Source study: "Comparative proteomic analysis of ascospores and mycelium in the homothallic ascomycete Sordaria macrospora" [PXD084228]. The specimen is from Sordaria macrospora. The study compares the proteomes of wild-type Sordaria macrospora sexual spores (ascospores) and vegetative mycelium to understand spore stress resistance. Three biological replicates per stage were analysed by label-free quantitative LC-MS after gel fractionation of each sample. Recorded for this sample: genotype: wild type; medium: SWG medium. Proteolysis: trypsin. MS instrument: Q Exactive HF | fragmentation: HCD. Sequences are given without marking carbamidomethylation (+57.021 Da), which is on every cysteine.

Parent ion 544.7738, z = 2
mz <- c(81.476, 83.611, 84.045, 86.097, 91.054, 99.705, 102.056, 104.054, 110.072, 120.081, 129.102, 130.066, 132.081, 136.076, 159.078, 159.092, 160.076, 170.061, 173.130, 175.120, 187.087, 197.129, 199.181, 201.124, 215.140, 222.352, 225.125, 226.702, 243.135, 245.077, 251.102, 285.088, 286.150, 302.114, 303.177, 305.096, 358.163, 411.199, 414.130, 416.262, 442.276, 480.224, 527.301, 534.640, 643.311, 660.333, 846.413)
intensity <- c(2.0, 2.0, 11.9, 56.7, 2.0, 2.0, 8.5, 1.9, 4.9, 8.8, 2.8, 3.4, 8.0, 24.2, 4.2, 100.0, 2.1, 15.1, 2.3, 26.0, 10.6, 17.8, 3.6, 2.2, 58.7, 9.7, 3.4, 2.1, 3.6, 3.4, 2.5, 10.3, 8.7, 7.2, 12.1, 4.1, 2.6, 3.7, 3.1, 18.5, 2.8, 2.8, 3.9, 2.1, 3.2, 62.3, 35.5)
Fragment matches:
y1 +R: 175.120
y2 +Q: 303.177
y3 +L: 416.262
y5 +DE: 660.333
y6 +W: 846.413
b2 +EL: 243.135
y2-NH3: 286.150
y4-H2O: 527.301
y5-NH3: 643.311
b2-H2O: 225.125
b3-H2O: 411.199
a1: 102.056
a2: 215.140
int DE: 245.077
int WD: 302.114
int DEL: 358.163
imm E-H2O: 84.045
imm L/I: 86.097
imm W: 159.092
Sequences that fit: {"ELWDELQR": "firm, 99%"}
Mods: none
Share of listed intensity explained: 73%
Species: Sordaria macrospora